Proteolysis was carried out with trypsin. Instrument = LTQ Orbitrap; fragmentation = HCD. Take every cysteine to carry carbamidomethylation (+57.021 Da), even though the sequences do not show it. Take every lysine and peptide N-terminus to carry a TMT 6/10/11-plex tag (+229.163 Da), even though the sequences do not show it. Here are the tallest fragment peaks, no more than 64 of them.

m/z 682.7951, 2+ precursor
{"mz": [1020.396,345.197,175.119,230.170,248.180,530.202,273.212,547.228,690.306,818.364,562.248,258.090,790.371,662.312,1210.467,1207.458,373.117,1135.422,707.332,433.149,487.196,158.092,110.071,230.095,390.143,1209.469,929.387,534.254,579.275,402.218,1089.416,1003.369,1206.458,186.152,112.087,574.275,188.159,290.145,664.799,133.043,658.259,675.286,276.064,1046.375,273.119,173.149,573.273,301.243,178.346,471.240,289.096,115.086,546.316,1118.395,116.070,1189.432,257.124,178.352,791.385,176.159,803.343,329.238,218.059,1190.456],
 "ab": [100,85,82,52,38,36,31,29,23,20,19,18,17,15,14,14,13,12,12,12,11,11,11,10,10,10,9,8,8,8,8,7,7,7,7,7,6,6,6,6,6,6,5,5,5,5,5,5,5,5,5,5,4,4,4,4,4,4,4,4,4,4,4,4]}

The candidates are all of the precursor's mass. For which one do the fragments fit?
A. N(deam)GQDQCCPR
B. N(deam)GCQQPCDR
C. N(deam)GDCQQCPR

(B)
A count of matched b and y ions gives 5 for A, 11 for B and 5 for C.

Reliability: confident
Annotated peaks:
112.087	Imm-R-NH3
133.043	Imm-C(cam)
158.092	y1-NH3
175.119	y1
218.059	internal GC
230.095	internal PC-CO
230.170	whole tag
257.124	internal QQ
258.090	internal PC
273.119	y2-NH3
276.064	internal CD
289.096	internal CQ
290.145	y2
345.197	b1
373.117	internal PCD
402.218	b2
433.149	y3-NH3
530.202	y4-NH3
534.254	a3
547.228	y4
562.248	b3
658.259	y5-NH3
662.312	a4
675.286	y5
690.306	b4
790.371	a5
803.343	y6
818.364	b5
1003.369	y8-NH3
1020.396	y8